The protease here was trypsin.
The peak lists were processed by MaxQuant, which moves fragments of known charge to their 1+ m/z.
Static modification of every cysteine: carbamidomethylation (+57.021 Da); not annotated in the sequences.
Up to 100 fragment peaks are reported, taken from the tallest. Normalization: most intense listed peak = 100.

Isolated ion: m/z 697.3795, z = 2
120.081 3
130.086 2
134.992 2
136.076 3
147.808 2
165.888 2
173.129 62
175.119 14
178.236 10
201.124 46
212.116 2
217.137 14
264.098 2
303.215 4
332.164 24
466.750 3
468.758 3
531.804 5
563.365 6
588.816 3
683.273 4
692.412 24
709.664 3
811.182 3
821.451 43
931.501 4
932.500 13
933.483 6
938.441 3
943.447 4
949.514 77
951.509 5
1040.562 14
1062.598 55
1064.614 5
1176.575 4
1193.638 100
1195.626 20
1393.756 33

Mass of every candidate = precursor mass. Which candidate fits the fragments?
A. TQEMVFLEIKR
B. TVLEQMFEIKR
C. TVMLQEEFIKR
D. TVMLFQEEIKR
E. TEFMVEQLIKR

Option C: TVMLQEEFIKR.

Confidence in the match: confident, 99%
Assigned peaks: immonium F 120.08, a2 173.13, y1 175.12, b2 201.12, y2 303.22, b3 332.16, y7-NH3^2 466.75, y8^2 531.80, y4 563.37, y5 692.41, y6 821.45, y7-H2O 931.50, y7 949.51, y8 1062.60, y9 1193.64, precursor 1393.76